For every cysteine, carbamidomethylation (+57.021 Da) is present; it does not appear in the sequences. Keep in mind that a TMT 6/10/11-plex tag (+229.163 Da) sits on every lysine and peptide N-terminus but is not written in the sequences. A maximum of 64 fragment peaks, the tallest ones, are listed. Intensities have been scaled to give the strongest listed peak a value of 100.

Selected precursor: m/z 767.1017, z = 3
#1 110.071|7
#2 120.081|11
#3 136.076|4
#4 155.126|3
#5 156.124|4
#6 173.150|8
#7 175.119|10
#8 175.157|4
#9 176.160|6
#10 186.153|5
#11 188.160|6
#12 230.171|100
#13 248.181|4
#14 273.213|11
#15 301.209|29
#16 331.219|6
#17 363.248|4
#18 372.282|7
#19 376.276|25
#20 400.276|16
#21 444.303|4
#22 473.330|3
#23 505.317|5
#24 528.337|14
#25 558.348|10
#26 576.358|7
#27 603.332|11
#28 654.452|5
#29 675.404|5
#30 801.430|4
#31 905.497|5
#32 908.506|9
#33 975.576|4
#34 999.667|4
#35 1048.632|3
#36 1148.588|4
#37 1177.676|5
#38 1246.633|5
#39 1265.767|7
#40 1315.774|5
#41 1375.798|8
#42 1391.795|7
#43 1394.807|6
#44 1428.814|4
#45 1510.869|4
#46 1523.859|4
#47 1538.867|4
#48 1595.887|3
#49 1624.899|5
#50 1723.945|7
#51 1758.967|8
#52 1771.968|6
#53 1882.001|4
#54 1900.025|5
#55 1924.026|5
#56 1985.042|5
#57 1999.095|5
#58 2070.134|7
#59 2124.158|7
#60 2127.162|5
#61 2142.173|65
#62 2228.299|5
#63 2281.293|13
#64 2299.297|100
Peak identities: 376.276 y1; 505.317 y2; 576.358 y3; 908.506 y6; 1265.767 y7; 1394.807 y8; 1523.859 y9; 1624.899 y10; 1771.968 y11; 1900.025 y12; 1999.095 y13; 301.209 b1; 400.276 b2; 528.337 b3; 675.404 b4; 905.497 b6; 1391.795 b8; 1538.867 b9; 1595.887 b10; 1723.945 b11; 1924.026 b13; 558.348 y3-H2O; 1882.001 y12-H2O; 273.213 a1; 372.282 a2; 1510.869 a9; 2299.297 precursor; 120.081 F immonium; 230.171 intact tag
Interpretation: AVQFTEEKFGQAEK (prob. 0.99)
Mods: only the fixed ones | Elemental formula: C96[13C]12H170N21[15N]3O30 | Calculated mass: 2298.2828 Da | Precursor error: +0.2 ppm | Explained intensity: 62% | From protein: Endophilin-B2 (SH3GLB2, Q9NR46) | Taxon: Homo sapiens | Measured neutral mass: 2298.283 Da

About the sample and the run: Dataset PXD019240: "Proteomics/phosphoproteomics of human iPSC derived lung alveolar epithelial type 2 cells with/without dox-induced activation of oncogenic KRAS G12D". Organism of origin: Homo sapiens. Proteolytic enzyme: trypsin. The peptides were measured on Q Exactive HF-X. Where isotope peaks gave a fragment's charge, it was converted to its singly charged m/z.